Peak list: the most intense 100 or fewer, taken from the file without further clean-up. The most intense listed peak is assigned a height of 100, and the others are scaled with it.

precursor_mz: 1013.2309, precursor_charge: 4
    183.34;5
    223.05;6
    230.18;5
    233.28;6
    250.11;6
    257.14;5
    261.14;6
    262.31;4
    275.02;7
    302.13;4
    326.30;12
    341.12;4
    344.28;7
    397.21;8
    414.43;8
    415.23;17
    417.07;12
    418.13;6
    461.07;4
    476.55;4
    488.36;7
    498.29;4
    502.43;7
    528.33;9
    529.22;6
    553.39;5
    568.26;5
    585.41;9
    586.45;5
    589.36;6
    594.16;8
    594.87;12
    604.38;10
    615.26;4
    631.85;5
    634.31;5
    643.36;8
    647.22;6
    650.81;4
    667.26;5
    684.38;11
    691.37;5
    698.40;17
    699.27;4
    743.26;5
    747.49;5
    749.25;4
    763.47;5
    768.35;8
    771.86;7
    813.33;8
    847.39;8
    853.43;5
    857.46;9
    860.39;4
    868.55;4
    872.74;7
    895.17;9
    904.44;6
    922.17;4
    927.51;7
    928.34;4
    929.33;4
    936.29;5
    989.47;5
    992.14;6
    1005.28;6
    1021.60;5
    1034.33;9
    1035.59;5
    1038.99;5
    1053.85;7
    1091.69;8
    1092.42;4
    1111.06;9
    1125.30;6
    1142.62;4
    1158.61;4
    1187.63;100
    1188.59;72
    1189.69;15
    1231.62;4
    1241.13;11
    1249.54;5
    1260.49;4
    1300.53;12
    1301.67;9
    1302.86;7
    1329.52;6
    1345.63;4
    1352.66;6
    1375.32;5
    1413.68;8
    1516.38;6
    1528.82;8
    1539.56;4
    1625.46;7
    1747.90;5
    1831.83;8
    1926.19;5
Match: [Acetyl]-TLSAISSSTDPTSYDGFGPFM[Oxidation]PGFDIIPYNDLPALER, 85%
Elemental formula: C183H269N41O61S | Calculated mass: 4048.8928 Da | Precursor mass error: +0.4 ppm | Intensity explained: 44% | Cleavages seen: 14 of 36
Fragment ions: 1187.63 -> y_10 | 1188.59 -> y_10 iso1 | 698.40 -> y_6 | 415.23 -> b_4 | 417.07 -> y_3 | 326.30 -> b_3-H2O | 1300.53 -> y_11 | 684.38 -> b_7-H2O | 585.41 -> y_5 | 1301.67 -> y_11 iso1 | 1111.06 -> y_19++ or b_21++ | 528.33 -> b_5 | 397.21 -> b_4-H2O | 1413.68 -> y_12 | 1528.82 -> y_13 | 344.28 -> b_3 | 488.36 -> y_4 | 927.51 -> y_8 | 257.14 -> b_2 | 586.45 -> y_5 iso1 | 568.26 -> y_5-NH3 | 615.26 -> b_6 | 699.27 -> y_6 iso1 | 928.34 -> y_8 iso1

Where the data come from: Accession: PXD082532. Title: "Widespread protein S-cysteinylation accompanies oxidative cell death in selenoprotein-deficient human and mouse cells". The study's record names Homo sapiens and Mus musculus. In situ TCA precipitation, lysis with NEM thiol blocking, acetone re-precipitation, in-gel trypsin digestion; C18 nanoLC 130-min gradient, Orbitrap Fusion Lumos with FAIMS (-40/-55/-70 V), DDA with HCD and ion-trap MS2. Sample conditions: extract: in-gel tryptic digest. The digest was prepared with trypsin. Instrument used: Orbitrap Fusion Lumos. Fragmentation used: HCD. Fragment tolerance: 0.5 m/z.